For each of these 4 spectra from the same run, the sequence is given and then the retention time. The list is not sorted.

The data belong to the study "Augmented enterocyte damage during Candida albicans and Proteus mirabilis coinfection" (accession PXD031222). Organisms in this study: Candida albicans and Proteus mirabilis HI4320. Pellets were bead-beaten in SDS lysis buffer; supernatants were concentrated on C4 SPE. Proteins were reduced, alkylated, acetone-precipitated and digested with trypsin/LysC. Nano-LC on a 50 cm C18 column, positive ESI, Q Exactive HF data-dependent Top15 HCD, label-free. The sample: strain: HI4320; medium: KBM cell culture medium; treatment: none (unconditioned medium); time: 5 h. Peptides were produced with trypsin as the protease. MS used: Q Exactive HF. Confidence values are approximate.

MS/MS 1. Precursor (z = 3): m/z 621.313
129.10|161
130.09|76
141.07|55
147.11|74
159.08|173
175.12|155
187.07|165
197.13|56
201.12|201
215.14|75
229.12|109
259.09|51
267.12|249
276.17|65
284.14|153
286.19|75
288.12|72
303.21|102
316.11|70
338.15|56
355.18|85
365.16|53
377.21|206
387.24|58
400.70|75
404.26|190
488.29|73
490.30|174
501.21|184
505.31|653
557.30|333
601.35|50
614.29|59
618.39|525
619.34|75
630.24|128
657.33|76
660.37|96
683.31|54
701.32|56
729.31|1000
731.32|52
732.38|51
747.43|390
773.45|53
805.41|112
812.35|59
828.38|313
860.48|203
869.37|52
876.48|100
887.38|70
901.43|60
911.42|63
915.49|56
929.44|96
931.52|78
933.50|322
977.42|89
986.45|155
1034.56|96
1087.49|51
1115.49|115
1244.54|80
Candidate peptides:
* VENRDDVTGEELTTRK, probability 99%
Peak assignments:
- 147.11: y_1
- 303.21: y_2
- 404.26: y_3
- 505.31: y_4
- 618.39: y_5
- 747.43: y_6
- 876.48: y_7
- 933.50: y_8
- 1034.56: y_9
- 229.12: b_2
- 614.29: b_5
- 729.31: b_6
- 365.16: b_6++
- 828.38: b_7
- 929.44: b_8
- 986.45: b_9
- 1115.49: b_10
- 1244.54: b_11
- 129.10: y_1-H2O
- 130.09: y_1-NH3
- 286.19: y_2-NH3
- 387.24: y_3-NH3
- 488.29: y_4-NH3
- 915.49: y_8-H2O
- 911.42: b_8-H2O
- 201.12: a_2
- 701.32: a_6
- 901.43: a_8
- 141.07: TG-H2O internal
- 159.08: TG internal
- 187.07: GE internal
- 197.13: LT-H2O internal
- 215.14: LT internal
- 259.09: EE internal
- 288.12: TGE internal
- 316.11: GEE internal
- 501.21: NRDD internal
RT: 21.2 min

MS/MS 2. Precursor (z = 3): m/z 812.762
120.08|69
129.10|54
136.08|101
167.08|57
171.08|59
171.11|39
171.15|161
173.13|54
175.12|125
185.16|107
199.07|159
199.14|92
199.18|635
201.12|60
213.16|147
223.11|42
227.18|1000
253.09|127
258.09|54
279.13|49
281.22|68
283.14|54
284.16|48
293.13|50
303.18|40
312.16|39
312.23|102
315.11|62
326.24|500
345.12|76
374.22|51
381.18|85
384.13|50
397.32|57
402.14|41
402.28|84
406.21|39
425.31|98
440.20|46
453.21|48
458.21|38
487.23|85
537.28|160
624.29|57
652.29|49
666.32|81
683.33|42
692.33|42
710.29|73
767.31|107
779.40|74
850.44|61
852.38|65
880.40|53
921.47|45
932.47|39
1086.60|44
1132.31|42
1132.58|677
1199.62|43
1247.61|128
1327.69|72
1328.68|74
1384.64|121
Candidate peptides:
* LLVVIGPC[+57.0215]SIHDPNAALEYAQR, probability 99%
Peak assignments:
- 175.12: y_1
- 303.18: y_2
- 374.22: y_3
- 537.28: y_4
- 666.32: y_5
- 779.40: y_6
- 850.44: y_7
- 921.47: y_8
- 1132.58: y_10
- 1247.61: y_11
- 227.18: b_2
- 326.24: b_3
- 425.31: b_4
- 199.18: a_2
- 397.32: a_4
- 171.11: IG internal
- 171.15: VV-CO internal
- 173.13: SI-CO internal
- 185.16: LV-CO internal
- 199.14: VV internal
- 201.12: SI internal
- 213.16: LV internal
- 253.09: HD internal
- 258.09: PC[+57.0215] internal
- 283.14: PNA internal
- 312.23: LVV internal
- 315.11: GPC[+57.0215] internal
- 345.12: PC[+57.0215]S internal
- 402.14: GPC[+57.0215]S internal
- 453.21: SIHD internal
- 458.21: PC[+57.0215]SI internal
- 136.08: immonium Y
RT: 142.8 min

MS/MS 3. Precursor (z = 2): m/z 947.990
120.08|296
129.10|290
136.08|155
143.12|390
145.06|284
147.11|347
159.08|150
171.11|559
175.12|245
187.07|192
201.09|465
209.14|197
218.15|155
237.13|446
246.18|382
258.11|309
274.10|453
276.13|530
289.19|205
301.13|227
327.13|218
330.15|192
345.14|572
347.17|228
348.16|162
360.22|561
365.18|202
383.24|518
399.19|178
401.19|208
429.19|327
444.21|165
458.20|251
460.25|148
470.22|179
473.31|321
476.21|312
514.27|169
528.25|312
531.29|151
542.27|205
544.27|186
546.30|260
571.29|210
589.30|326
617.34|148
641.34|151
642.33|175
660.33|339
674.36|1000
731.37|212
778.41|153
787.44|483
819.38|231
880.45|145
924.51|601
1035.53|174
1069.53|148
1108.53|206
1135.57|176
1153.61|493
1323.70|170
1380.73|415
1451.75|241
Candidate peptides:
* VASGEAGGITQHIGAYHVK, probability 99%
Peak assignments:
- 147.11: y_1
- 246.18: y_2
- 383.24: y_3
- 546.30: y_4
- 617.34: y_5
- 674.36: y_6
- 787.44: y_7
- 924.51: y_8
- 1153.61: y_10
- 1323.70: y_12
- 1380.73: y_13
- 1451.75: y_14
- 171.11: b_2
- 444.21: b_5
- 1108.53: b_12
- 129.10: y_1-H2O
- 1035.53: y_9-NH3
- 143.12: a_2
- 258.11: GEA internal
- 274.10: SGE internal
- 345.14: ASGE internal
- 429.19: GAYH internal
- 136.08: immonium Y
RT: 40.2 min

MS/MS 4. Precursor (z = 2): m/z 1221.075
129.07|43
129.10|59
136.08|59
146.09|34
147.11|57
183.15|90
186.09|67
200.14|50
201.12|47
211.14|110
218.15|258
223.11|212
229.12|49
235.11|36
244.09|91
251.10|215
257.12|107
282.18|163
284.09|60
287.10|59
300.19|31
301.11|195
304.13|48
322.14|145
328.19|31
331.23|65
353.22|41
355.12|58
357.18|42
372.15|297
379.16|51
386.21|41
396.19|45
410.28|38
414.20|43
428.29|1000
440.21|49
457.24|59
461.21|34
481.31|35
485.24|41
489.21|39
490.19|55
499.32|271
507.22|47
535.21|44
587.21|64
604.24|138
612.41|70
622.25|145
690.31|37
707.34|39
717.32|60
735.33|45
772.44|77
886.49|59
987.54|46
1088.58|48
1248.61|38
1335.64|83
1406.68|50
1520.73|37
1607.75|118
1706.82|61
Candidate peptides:
* SYAGQDIVSNASC[+57.0215]TTNC[+57.0215]LAPLAK, probability 99%
Peak assignments:
- 147.11: y_1
- 218.15: y_2
- 331.23: y_3
- 428.29: y_4
- 499.32: y_5
- 612.41: y_6
- 772.44: y_7
- 886.49: y_8
- 987.54: y_9
- 1088.58: y_10
- 1248.61: y_11
- 1335.64: y_12
- 1406.68: y_13
- 1520.73: y_14
- 1607.75: y_15
- 1706.82: y_16
- 251.10: b_2
- 322.14: b_3
- 379.16: b_4
- 507.22: b_5
- 622.25: b_6
- 735.33: b_7
- 129.10: y_1-H2O
- 200.14: y_2-H2O
- 201.12: y_2-NH3
- 410.28: y_4-H2O
- 304.13: b_3-H2O
- 489.21: b_5-H2O
- 490.19: b_5-NH3
- 604.24: b_6-H2O
- 717.32: b_7-H2O
- 223.11: a_2
- 707.34: a_7
- 129.07: AG internal
- 183.15: PL-CO internal
- 186.09: GQ internal
- 211.14: PL internal
- 229.12: DI internal
- 235.11: YA internal
- 244.09: QD internal
- 257.12: AGQ internal
- 282.18: LAP internal
- 300.19: IVS internal
- 301.11: GQD internal
- 328.19: DIV internal
- 353.22: APLA internal
- 357.18: QDI internal
- 372.15: AGQD internal
- 414.20: GQDI internal
- 136.08: immonium Y
RT: 113.0 min